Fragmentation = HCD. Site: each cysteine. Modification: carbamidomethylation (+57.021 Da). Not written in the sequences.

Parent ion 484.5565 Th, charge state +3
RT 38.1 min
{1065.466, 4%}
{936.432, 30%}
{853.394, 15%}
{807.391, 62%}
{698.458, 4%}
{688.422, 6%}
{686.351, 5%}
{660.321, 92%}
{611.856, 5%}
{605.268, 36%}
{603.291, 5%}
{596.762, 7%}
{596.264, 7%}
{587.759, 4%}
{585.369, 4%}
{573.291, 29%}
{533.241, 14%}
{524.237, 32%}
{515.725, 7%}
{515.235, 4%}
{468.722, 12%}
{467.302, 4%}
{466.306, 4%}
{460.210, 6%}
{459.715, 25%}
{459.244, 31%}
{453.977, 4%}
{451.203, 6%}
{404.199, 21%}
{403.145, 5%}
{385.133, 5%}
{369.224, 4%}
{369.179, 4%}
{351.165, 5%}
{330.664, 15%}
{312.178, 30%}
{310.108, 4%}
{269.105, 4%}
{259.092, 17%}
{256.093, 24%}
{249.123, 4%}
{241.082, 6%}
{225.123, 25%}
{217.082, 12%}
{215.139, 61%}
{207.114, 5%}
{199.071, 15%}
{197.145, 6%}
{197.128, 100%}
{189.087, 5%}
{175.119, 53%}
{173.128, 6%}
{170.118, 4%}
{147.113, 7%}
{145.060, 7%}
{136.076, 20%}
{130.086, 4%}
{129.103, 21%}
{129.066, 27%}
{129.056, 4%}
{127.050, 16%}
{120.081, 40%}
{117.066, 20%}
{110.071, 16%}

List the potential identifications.
#1 EIGSEEFSNFHR (99%)

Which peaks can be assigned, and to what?
660.321 [y(5)], 807.391 [y(6)], 215.139 [a(2)], 175.119 [y(1)], 120.081 [imm F], 605.268 [y(10)^2+], 524.237 [y(8)-18^2+], 459.244 [y(3)], 312.178 [y(2)], 936.432 [y(7)], 573.291 [y(4)], 459.715 [y(7)-18^2+], 225.123 [b(2)-18], 404.199 [y(6)^2+], 117.066 [int GS-28], 259.092 [int EE], 110.071 [imm H], 127.050 [int GS-18], 199.071 [int SE-18], 330.664 [y(5)^2+], 533.241 [y(8)^2+], 217.082 [int SE], 468.722 [y(7)^2+], 596.762 [y(10)-18^2+ isotope], 145.060 [int GS], 596.264 [y(10)-18^2+], 241.082 [int EE-18], 460.210 [y(7)-17^2+], 189.087 [int SE-28], 403.145 [int GSEE], 1065.466 [y(8)], 369.179 [b(4)-18]

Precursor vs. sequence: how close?
The mass error is 0.0 ppm, as the calculated m/z is 484.5565.

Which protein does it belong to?
UDP-glucose:glycoprotein glucosyltransferase 1 (UGGT1, Q9NYU2), residues 201 to 212.